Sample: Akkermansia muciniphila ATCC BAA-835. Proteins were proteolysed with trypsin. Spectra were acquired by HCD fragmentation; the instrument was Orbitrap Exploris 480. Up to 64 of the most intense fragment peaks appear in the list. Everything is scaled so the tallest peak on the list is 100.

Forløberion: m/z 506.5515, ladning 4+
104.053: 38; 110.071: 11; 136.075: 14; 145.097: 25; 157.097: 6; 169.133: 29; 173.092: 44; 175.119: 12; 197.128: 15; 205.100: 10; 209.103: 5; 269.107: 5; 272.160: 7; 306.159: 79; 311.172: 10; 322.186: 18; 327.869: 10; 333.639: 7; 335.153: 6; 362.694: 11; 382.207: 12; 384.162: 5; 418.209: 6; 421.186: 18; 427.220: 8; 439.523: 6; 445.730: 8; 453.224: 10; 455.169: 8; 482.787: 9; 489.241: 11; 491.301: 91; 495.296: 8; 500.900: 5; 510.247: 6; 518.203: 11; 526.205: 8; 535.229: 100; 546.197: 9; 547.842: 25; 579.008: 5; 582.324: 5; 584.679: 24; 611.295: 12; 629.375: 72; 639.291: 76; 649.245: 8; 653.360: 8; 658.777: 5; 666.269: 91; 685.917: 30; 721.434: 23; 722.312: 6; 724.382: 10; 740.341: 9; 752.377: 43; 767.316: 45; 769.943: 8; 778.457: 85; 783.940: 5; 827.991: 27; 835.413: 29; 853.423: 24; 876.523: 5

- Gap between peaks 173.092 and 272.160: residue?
  The gap amounts to 99.068; the matching residue is valine (V) at residue mass 99.068.

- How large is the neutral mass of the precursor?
  2022.177 Da, calculated as (m/z − 1.00728) × 4.

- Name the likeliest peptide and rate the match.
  {"TAVPVNALYLPGRKPAVTR": "almost certain, 99%"}

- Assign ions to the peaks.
  175.119 [y1]; 491.301 [y9²⁺]; 327.869 [y9³⁺]; 547.842 [y10²⁺]; 629.375 [y11²⁺]; 685.917 [y12²⁺]; 721.434 [y13²⁺]; 778.457 [y14²⁺]; 827.991 [y15²⁺]; 876.523 [y16²⁺]; 584.679 [y16³⁺]; 173.092 [b2]; 272.160 [b3]; 582.324 [b6]; 653.360 [b7]; 482.787 [y9-NH3²⁺]; 769.943 [y14-NH3²⁺]; 145.097 [a2]; 311.172 [internal PVN]; 382.207 [internal PVNA]; 136.075 [Imm-Y]
Apparently also in the isolation window: IAHMGELTMNDMR, 3+, precursor 506.90. Ions: 306.159 [y2]; 322.186 [b3]; 421.186 [y3]; 453.224 [b4]; 510.247 [b5]; 535.229 [y4]; 639.291 [b6]; 666.269 [y5]; 752.377 [b7]; 767.316 [y6]; 853.423 [b8]